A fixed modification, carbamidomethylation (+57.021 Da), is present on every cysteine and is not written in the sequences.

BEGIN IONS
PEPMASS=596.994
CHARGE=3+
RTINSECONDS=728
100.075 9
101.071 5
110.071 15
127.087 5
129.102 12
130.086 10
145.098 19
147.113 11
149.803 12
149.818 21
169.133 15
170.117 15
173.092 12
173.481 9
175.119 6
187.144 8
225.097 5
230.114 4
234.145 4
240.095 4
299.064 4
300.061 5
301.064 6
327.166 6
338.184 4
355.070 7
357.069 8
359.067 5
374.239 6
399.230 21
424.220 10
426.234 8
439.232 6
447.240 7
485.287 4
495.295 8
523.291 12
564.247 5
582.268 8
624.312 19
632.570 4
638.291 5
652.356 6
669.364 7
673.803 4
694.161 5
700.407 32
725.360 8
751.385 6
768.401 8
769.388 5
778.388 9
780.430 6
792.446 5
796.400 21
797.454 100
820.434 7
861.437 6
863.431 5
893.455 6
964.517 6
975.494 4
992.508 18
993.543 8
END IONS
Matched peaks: 147.113 y1 +K, 374.239 y3 +VQ, 700.407 y6 +PTQ, 797.454 y7 +P, 399.230 y7 2+, 780.430 y13 2+, 173.092 b2 +AT, 230.114 b3 +G, 582.268 b6 +QSH, 796.400 b7 +K[+86.0368], 893.455 b8 +P, 992.508 b9 +V, 129.102 y1-H2O, 130.086 y1-NH3, 564.247 b6-H2O, 778.388 b7-H2O, 975.494 b9-NH3, 145.098 a2, 768.401 a7, 964.517 a9, 225.097 int. SH, 327.166 int. PTQ, 424.220 int. PPTQ, 426.234 int. PTQV, 439.232 int. SHK[+86.0368], 523.291 int. PPTQV, 101.071 immonium Q, 110.071 immonium H
Best candidate: ATGQSHK[+86.0368]PVPPTQVQK
Chance of being right: 90%
Modified residues: hydroxyisobutyrylation on K7 | Bond coverage: 9 of 15 | Species: Mus musculus | Residues whose order the peaks leave open: A1-T2, Q4-H6, P11-Q13, V14-Q15

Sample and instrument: The sample material stems from Mus musculus. Digestion enzyme: trypsin. Spectra were recorded on Q Exactive Plus using HCD fragmentation.